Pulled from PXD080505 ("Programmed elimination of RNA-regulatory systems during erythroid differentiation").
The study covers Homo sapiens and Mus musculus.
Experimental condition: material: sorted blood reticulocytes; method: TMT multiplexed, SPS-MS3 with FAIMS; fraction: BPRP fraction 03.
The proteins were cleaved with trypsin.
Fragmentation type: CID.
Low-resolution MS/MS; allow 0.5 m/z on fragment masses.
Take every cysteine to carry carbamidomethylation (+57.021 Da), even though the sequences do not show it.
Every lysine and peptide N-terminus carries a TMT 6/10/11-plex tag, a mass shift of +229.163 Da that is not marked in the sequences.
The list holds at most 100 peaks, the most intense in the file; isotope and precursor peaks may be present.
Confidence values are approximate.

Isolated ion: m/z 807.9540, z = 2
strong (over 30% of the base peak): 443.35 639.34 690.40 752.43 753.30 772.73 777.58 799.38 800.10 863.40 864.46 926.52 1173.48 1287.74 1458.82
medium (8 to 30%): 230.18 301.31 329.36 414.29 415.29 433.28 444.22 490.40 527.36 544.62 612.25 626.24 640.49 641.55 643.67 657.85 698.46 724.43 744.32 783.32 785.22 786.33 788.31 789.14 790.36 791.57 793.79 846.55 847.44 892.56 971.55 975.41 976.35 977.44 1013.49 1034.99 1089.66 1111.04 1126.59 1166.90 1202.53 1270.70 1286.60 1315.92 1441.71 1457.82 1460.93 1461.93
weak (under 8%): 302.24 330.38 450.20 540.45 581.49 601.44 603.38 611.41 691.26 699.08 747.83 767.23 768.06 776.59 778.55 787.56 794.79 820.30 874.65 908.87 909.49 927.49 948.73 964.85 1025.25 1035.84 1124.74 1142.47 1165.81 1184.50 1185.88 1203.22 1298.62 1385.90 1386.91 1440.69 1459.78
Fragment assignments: y3+ +FQR = 450.20, y4+ +M = 581.49, y7+ +GPQ = 863.40, y8+ +L = 976.35, y11+ +NPV = 1286.60, b1+ +V = 329.36, b2+ +N = 443.35, b3+ +P = 540.45, b4+ +V = 639.34, b5+ +L = 752.43, b9+ = 1165.81, b11+ +FQ = 1440.69, y3-NH3+ = 433.28, b6-H2O+ = 791.57, a1+ = 301.31, a2+ = 415.29, a4+ = 611.41, a5+ = 724.43, prec-H2O++ = 799.38, b2+ isotope = 444.22
Peptide: VNPVLGPQMFQR
Reliability: 98%
Also possible: -
Theoretical neutral mass: 1613.8915 Da
Bonds covered: 8 of 11
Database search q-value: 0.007
Taxon: Mus musculus
Residues the ladder does not order: G6-Q8, F10-Q11